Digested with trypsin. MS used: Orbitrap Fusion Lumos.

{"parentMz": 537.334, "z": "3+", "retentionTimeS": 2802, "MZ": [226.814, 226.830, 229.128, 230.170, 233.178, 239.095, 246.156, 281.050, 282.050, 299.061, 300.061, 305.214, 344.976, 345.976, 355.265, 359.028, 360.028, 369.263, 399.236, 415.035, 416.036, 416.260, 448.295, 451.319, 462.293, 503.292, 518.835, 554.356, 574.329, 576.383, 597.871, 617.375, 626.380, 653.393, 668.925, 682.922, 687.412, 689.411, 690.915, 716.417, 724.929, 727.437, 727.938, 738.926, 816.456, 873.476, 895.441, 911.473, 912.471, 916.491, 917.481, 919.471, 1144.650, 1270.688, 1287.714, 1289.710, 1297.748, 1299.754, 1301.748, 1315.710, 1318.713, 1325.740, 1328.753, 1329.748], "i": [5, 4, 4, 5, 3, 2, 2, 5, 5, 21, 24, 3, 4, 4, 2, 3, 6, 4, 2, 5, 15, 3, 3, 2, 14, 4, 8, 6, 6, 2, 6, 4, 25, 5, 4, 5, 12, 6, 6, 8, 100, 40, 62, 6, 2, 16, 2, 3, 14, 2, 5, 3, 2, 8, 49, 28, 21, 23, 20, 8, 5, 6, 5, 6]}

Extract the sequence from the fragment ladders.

The precursor's neutral mass is 1608.980 Da, given m/z 537.334 and charge 3+.

The y series is read from the C-terminus and starts from water plus a proton (19.018):
y2 246.156: +227.138 = a gap that fits A + R, or L/I + N, or Q + V (order open)
y4 416.260: +170.104 = a gap that fits A + V, or G + L/I (order open)
y5 503.292: +87.032 = S
y6 574.329: +71.037 = A
y7 687.412: +113.083 = L/I
y8 816.456: +129.044 = E
y9 873.476: +57.020 = G
MH+ - last y ion: 736.51 = K(+304.21) with the terminal +304.21

Sequence with mass gaps: (+304.21)-K(+304.21)GELAS[170.104 Da][227.138 Da]. Read L as L or I.

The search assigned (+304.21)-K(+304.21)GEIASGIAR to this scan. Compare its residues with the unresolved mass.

170.104: GI, 170.106 by calculation
227.138: AR, 227.138 by calculation
Peptide mass: 1608.981 Da (calculated).

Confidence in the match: very high
Identified fragments:
m/z 229.13: y2-NH3
m/z 246.16: y2
m/z 305.21: tag ion
m/z 369.26: b1++
m/z 399.24: y4-NH3
m/z 416.26: y4
m/z 462.29: b3++
m/z 503.29: y5
m/z 518.84: b4++
m/z 554.36: b5++
m/z 574.33: y6
m/z 597.87: b6++
m/z 617.38: b7-H2O++
m/z 626.38: b7++
m/z 682.92: b8++
m/z 687.41: y7
m/z 816.46: y8
m/z 873.48: y9